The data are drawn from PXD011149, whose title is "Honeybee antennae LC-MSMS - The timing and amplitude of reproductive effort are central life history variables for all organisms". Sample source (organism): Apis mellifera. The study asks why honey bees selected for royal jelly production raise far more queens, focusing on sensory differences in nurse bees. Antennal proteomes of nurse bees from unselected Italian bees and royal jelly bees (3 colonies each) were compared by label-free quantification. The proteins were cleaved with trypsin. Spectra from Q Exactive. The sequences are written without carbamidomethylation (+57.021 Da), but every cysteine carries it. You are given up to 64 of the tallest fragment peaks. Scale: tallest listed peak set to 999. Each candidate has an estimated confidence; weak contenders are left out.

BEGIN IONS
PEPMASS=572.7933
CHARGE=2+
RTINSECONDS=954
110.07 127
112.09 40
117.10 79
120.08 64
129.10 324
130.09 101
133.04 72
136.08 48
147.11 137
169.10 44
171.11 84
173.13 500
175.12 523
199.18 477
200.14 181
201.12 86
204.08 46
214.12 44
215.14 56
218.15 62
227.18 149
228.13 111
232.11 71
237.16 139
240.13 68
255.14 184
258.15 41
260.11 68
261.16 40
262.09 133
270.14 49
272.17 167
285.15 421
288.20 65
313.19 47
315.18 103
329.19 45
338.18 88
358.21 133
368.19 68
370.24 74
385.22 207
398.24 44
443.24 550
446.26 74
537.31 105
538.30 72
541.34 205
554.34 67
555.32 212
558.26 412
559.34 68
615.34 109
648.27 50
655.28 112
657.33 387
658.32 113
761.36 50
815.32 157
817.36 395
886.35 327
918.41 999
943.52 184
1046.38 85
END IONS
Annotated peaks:
175.12 y1 +R
272.17 y2 +P
443.24 y4 +GN
558.26 y5 +D
657.33 y6 +V
817.36 y7 +C
918.41 y8 +T
227.18 b2 +LI
255.14 y2-NH3
199.18 a2
215.14 internal IT
262.09 internal TC
112.09 imm R-NH3
133.04 imm C(cam)
Leading candidate: LITCVDGNPR, probability 99%
Monoisotopic mass: 1143.5706 Da
Explained intensity: 44%
Bond coverage: 7 of 9
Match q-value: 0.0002
From protein: Cuticular protein analogous to peritrophins 3-D precursor (410065, A0A7M6UWA6)
Likely also present: VCACGMEYR, 2+, precursor 573.23. Ions: b2 260.11, y2 338.18, y5 655.28, y6 815.32, y7 886.35, y8 1046.38